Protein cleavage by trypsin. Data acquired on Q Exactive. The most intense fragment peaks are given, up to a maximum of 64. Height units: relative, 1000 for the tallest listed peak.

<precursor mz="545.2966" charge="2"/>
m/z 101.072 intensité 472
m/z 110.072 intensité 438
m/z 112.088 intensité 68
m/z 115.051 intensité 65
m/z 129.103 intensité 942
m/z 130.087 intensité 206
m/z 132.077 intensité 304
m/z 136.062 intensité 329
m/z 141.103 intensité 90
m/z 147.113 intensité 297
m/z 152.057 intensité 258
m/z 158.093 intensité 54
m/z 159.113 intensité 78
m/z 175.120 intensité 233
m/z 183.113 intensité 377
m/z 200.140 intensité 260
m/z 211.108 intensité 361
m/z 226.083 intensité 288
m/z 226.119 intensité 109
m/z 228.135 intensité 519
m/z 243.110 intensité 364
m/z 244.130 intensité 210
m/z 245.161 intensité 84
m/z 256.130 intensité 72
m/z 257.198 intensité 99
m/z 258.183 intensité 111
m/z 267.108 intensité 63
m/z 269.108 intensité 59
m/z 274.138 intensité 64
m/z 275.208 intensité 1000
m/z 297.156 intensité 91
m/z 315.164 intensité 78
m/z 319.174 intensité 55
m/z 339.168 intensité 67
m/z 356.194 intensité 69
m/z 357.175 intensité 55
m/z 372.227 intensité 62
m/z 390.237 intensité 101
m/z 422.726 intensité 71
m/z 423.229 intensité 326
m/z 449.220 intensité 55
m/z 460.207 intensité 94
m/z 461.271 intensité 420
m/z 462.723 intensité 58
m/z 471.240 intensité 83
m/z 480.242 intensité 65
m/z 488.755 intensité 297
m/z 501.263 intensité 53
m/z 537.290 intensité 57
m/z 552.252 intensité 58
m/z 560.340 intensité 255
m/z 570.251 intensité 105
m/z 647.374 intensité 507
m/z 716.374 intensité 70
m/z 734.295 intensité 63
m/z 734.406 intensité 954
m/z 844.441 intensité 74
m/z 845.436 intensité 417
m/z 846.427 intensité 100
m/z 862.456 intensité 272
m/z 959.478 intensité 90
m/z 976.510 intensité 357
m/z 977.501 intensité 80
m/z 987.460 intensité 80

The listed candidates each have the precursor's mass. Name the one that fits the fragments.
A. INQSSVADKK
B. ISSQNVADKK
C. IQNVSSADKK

Option A. Matched b and y fragment ions: 12 for A, 7 for B and 8 for C.

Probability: 99%
Annotation: 101.072 -> imm Q | 129.103 -> y(1)-H2O | 130.087 -> y(1)-NH3 | 147.113 -> y(1) | 200.140 -> a(2) | 211.108 -> b(2)-NH3 | 228.135 -> b(2) | 243.110 -> NQ internal | 244.130 -> DK internal | 256.130 -> SSV-H2O internal | 257.198 -> y(2)-H2O | 258.183 -> y(2)-NH3 | 274.138 -> SSV internal | 275.208 -> y(2) | 315.164 -> ADK internal | 339.168 -> b(3)-NH3 | 356.194 -> b(3) | 372.227 -> y(3)-H2O | 390.237 -> y(3) | 422.726 -> y(8)-H2O++ | 461.271 -> y(4) | 480.242 -> y(9)-NH3++ | 488.755 -> y(9)++ | 560.340 -> y(5) | 647.374 -> y(6) | 734.406 -> y(7) | 845.436 -> y(8)-NH3 | 862.456 -> y(8) | 959.478 -> y(9)-NH3 | 976.510 -> y(9)